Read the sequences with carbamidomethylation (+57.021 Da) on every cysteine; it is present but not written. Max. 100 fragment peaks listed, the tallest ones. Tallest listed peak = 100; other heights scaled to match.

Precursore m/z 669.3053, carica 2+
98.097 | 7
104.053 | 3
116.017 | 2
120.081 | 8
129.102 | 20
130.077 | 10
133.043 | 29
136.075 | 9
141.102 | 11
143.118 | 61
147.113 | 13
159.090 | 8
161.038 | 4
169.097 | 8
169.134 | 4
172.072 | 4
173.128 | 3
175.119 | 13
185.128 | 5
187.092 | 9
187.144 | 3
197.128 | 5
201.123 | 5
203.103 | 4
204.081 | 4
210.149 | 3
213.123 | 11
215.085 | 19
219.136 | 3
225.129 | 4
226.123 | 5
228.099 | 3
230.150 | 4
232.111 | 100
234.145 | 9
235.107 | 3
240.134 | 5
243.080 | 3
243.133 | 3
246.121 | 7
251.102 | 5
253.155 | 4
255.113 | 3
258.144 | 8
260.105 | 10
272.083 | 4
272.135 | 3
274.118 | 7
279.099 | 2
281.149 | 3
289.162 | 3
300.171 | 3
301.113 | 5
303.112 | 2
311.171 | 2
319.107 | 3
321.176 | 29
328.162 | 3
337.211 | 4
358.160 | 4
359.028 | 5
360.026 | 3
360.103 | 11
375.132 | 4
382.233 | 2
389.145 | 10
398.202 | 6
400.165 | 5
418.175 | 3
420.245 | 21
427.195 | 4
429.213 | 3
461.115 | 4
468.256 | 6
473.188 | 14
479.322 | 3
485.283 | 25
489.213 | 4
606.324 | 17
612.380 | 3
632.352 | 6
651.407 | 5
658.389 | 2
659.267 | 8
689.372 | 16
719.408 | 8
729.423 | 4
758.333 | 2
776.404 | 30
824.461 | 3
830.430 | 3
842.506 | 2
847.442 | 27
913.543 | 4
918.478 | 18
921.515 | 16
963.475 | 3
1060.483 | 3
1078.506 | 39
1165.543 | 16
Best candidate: CVDDELWVSSK
Confidence in the match: 0.99
Modified residues: only the fixed ones | Chemical formula: C57H88N14O21S | Intensity explained: 38% | Bond coverage: 8 of 10 | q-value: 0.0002 | Order taken from the database: C1-V2, D4-E5
Explained peaks:
- a(2), 232.111
- y(9), 1078.506
- y(3), 321.176
- a(1), 133.043
- y(4), 420.245
- y(1)-H2O, 129.102
- y(5), 606.324
- internal DDEL, 473.188
- y(1), 147.113
- internal DDE, 360.103
- b(2), 260.105
- y(2), 234.145
- immonium W, 159.090
- y(6), 719.408
- b(3), 375.132
- internal DEL, 358.160
- y(8), 963.475
- internal ELW, 429.213

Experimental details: The sample: organism: Physcomitrella patens. The proteins underwent trypsin digestion. Mass spectrometer: Q Exactive.